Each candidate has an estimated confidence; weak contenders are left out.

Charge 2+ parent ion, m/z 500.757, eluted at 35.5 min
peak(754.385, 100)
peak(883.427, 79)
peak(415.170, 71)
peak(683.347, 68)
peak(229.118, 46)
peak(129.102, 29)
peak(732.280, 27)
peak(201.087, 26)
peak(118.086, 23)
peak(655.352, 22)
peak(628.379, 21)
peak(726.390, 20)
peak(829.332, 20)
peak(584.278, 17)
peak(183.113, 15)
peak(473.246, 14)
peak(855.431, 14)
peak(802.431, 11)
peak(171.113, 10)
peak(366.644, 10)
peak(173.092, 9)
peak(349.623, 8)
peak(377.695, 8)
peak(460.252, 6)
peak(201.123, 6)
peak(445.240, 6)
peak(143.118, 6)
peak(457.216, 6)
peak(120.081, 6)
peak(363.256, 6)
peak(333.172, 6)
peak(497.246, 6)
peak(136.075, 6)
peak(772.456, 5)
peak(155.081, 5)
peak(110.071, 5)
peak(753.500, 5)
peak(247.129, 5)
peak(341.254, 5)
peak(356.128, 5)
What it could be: {"RPQDSVAEV": 0.99}
Calculated mass: 999.4985 Da
Bond coverage: 5 of 8
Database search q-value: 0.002
From protein: Matrilin-2 (MATN2, O00339)
Position in protein: 172-180
Taxon: Homo sapiens
Precursor neutral mass: 999.499 Da
Stretches of unproven order: R1-D4
Peaks accounted for:
754.385 b7
883.427 b8
683.347 b6
229.118 y2-H2O
201.087 int AE
118.086 y1
655.352 a6
726.390 a7
584.278 b5
855.431 a8
171.113 int VA
173.092 int AE-CO
377.695 b7++
143.118 int VA-CO
333.172 b6-H2O++
497.246 b4
247.129 y2

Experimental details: The sample derives from Homo sapiens. Experimental condition: extract: HLA-I bound peptides (immunoprecipitation). Measurement was carried out with no protease digestion. The measurements used Orbitrap Fusion Lumos as the mass spectrometer and HCD for fragmentation.